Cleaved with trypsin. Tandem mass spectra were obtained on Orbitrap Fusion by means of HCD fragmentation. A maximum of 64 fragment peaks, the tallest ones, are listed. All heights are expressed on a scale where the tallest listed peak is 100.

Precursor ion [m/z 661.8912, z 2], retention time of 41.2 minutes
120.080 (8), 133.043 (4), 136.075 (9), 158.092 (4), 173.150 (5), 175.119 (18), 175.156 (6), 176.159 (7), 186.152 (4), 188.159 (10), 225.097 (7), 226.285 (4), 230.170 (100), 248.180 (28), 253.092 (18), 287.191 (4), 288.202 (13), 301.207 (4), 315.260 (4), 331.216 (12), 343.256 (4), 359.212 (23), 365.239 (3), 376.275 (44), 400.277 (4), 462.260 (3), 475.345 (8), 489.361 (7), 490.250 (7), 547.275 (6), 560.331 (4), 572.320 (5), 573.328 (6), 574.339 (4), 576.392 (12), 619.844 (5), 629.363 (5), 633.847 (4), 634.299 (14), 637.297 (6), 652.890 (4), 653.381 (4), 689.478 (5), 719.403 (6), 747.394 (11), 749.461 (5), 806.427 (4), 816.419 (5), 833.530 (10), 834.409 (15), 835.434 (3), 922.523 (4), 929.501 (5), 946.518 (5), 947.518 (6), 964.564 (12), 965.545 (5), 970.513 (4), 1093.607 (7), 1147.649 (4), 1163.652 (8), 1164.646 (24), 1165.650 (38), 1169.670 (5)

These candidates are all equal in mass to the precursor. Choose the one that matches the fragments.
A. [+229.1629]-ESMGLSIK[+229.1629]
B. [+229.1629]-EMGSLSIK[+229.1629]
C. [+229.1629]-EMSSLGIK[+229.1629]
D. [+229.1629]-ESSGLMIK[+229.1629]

B, [+229.1629]-EMGSLSIK[+229.1629]. The matched b and y ions number 10 for A, 13 for B, 8 for C and 6 for D.

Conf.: almost certain
Explained peaks:
376.275  y(1) +K[+229.1629]
489.361  y(2) +I
576.392  y(3) +S
689.478  y(4) +L
833.530  y(6) +GS
964.564  y(7) +M
359.212  b(1) +[+229.1629]-E
490.250  b(2) +M
547.275  b(3) +G
634.299  b(4) +S
747.394  b(5) +L
834.409  b(6) +S
947.518  b(7) +I
816.419  b(6)-H2O
929.501  b(7)-H2O
331.216  a(1)
462.260  a(2)
806.427  a(6)
652.890  precursor-H2O++
653.381  precursor-NH3++
230.170  intact tag